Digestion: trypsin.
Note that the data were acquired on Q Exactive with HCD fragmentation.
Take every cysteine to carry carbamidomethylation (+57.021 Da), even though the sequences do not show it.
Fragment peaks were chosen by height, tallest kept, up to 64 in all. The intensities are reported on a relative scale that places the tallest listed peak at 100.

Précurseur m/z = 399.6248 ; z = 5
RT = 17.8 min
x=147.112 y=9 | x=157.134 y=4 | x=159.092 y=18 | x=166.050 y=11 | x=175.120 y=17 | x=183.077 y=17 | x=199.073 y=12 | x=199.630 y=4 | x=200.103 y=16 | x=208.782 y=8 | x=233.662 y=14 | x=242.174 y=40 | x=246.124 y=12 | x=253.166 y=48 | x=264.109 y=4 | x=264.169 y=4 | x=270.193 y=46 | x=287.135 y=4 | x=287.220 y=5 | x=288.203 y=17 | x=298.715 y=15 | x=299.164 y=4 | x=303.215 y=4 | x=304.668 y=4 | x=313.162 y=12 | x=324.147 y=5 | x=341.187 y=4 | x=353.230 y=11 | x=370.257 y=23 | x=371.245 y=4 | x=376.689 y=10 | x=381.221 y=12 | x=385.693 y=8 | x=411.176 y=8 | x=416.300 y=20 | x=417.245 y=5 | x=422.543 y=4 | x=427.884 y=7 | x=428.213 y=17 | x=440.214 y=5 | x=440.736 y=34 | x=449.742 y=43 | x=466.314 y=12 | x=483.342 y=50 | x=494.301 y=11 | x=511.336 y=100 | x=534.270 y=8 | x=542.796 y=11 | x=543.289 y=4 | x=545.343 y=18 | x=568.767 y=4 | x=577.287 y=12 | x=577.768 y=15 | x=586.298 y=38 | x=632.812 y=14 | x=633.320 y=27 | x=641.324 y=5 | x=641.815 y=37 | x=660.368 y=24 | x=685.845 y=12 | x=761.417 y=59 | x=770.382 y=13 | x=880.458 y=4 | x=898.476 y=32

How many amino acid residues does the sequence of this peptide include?
16 residues long.

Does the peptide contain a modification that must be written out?
Nope.

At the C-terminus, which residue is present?
K (lysine).

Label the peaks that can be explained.
147.11 = y1 | 303.22 = y2 | 416.30 = y3 | 545.34 = y4 | 660.37 = y5 | 761.42 = y6 | 898.48 = y7 | 449.74 = y7^2+ | 586.30 = y9^2+ | 685.85 = y11^2+ | 270.19 = b2 | 199.63 = b3^2+ | 511.34 = b4 | 264.17 = y4-18^2+ | 880.46 = y7-18 | 440.74 = y7-18^2+ | 534.27 = y8-17^2+ | 577.29 = y9-18^2+ | 641.32 = y10-18^2+ | 641.82 = y10-17^2+ | 253.17 = b2-17 | 381.22 = b3-17 | 370.26 = a3 | 483.34 = a4 | 200.10 = internal AQ | 287.14 = internal AQS | 324.15 = internal WH | 411.18 = internal SWH | 159.09 = W immonium

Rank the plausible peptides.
{"LRQLIAQSWHTDEIRK": 0.99}